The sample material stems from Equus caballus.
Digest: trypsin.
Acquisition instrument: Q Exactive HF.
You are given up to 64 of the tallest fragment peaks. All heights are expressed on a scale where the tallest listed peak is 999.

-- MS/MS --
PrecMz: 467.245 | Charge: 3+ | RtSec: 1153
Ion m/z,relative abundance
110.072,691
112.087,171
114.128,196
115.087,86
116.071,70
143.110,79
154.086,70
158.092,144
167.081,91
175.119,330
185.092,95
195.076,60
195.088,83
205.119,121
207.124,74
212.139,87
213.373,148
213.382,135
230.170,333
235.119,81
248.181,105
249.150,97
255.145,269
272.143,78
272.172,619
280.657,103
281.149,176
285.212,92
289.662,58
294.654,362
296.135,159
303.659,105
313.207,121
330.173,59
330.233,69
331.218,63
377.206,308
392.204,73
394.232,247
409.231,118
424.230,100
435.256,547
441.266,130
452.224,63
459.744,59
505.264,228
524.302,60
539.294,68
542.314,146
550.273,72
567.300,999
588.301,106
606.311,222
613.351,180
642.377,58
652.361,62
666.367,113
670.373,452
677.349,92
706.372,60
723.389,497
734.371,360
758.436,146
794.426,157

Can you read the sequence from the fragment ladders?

The precursor's neutral mass is 1398.713 Da, given m/z 467.245 and charge 3+.

y ions in order from the C-terminus, measured from water plus a proton (19.018):
y1 175.119: +156.101 = R
y2 272.172: +97.053 = P
y3 409.231: +137.059 = H
y5 567.300: +158.069 = maybe A + S, or G + T; order not shown
y6 666.367: +99.067 = V
y7 723.389: +57.022 = G
y8 794.426: +71.037 = A
From the end of the y ladder to the whole peptide (MH+): 605.29 = a stretch of undetermined residues

Starting from a proton (1.007), the b series reads from the N-terminus:
b1 377.206: +376.199 = M(+15.99) with the terminal +229.16
b2 505.264: +128.058 = Q
b3 606.311: +101.047 = T
b4 677.349: +71.038 = A
b5 734.371: +57.022 = G

Putting the steps together: [+229.1629]-M[+15.9949]QTAGV[gap 158.069]HPR. This is not a full sequence.

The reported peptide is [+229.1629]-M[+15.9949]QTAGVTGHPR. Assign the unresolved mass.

The gap of 158.069 is TG, calculated 158.069.
Total: 1398.724 Da calculated, 1398.713 Da from the precursor.

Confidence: 0.99
Explained peaks:
110.072 H immonium
112.087 R-NH3 immonium
158.092 y1-NH3
175.119 y1
195.088 internal GH
205.119 y3++
207.124 internal HP-CO
230.170 tag ion
235.119 internal HP
255.145 y2-NH3
272.172 y2
296.135 internal TGH
377.206 b1
392.204 y3-NH3
409.231 y3
441.266 b2-CH4SO
505.264 b2
542.314 b3-CH4SO
550.273 y5-NH3
567.300 y5
588.301 b3-H2O
606.311 b3
613.351 b4-CH4SO
666.367 y6
670.373 b5-CH4SO
677.349 b4
706.372 a5
723.389 y7
734.371 b5
794.426 y8